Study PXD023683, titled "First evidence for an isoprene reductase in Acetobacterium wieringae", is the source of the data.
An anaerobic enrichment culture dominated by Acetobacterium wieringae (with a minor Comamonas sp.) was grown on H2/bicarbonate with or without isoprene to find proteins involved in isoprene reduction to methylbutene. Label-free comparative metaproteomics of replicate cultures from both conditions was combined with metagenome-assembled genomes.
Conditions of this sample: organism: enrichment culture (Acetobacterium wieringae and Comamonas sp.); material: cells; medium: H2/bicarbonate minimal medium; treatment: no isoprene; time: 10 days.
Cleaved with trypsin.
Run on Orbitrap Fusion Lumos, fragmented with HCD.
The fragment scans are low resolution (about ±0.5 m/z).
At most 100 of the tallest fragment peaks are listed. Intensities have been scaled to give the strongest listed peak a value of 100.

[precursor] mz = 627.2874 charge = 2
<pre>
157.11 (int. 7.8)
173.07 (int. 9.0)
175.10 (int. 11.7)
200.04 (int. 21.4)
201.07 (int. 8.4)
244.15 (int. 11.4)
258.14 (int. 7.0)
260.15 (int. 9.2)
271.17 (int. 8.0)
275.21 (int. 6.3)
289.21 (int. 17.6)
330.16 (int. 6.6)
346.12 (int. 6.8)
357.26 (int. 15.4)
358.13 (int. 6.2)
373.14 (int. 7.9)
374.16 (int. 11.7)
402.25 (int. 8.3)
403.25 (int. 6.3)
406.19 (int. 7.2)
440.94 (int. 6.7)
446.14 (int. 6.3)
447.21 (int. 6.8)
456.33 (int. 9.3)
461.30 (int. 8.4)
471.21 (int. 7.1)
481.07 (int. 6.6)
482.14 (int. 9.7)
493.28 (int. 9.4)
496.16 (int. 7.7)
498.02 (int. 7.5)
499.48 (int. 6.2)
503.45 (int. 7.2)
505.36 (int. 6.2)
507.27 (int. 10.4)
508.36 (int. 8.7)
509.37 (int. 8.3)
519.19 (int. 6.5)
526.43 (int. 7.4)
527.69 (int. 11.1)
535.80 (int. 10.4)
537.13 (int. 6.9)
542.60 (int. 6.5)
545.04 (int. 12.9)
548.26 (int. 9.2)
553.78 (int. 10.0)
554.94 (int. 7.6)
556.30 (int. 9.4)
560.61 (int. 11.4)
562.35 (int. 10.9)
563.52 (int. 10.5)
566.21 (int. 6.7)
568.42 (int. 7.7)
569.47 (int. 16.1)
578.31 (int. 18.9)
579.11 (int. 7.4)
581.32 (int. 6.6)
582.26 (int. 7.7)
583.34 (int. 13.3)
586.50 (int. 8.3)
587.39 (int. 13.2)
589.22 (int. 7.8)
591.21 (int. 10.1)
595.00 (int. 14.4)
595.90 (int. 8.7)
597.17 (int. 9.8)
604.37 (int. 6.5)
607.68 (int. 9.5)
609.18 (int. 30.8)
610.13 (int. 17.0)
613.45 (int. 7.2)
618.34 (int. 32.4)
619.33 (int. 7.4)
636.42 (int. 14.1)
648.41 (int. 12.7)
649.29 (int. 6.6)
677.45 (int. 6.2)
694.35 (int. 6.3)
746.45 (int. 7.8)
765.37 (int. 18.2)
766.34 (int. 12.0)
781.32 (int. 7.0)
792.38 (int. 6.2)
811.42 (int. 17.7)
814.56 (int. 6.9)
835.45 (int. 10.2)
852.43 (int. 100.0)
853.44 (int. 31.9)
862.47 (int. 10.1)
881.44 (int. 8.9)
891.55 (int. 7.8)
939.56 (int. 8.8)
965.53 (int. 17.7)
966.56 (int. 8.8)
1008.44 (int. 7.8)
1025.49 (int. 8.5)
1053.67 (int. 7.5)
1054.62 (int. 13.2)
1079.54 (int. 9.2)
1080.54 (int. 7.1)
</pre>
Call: SSNISEETMQK (0.99)
Modified residues: none
Molecular formula: C49H84N14O22S
Precursor error: -0.2 ppm
Share of listed intensity explained: 30%
Bond coverage: 8 of 10
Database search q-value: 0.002
Observed mass: 1252.560 Da
Stretches of unproven order: Q10-K11
Marked peaks:
852.43 → y7
853.44 → y7+i
765.37 → y6
965.53 → y8
289.21 → b3
636.42 → y5
175.10 → b2
374.16 → a4 or y6-H2O^2
507.27 → y4
835.45 → y7-NH3
1079.54 → y9
966.56 → y8+i
461.30 → a5
402.25 → b4
271.17 → b3-H2O
157.11 → b2-H2O
406.19 → y3
1080.54 → y9+i
471.21 → b5-H2O
258.14 → y2-NH3
275.21 → y2